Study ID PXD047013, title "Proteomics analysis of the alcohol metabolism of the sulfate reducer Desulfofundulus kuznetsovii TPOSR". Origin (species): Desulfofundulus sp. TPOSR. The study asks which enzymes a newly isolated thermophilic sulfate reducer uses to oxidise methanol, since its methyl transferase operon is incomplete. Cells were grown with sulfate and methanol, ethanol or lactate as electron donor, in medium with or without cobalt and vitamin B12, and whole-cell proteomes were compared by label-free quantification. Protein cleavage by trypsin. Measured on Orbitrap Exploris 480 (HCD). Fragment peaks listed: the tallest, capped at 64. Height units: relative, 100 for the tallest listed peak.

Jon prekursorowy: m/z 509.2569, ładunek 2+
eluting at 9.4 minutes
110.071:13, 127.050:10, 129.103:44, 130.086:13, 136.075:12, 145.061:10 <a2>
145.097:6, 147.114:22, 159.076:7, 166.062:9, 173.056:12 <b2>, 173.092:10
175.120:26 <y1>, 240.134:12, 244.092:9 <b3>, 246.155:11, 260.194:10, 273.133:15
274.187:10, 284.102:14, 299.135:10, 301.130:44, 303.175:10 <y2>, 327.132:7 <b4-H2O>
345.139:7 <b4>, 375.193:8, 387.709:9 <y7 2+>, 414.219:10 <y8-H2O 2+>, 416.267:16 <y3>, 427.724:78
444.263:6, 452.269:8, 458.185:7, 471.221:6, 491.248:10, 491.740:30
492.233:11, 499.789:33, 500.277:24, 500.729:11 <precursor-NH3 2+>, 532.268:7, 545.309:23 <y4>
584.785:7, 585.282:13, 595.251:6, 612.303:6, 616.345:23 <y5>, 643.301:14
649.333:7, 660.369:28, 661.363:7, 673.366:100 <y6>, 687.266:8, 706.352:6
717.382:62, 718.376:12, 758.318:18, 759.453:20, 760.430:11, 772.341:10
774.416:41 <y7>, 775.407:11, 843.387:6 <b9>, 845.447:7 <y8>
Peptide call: GDATGAEIQR, 0.99
Calculated mass: 1016.4887 Da | Matched intensity: 30% | Cleavages seen: 8 of 9 | Order not fixed by the main ion series: G1-D2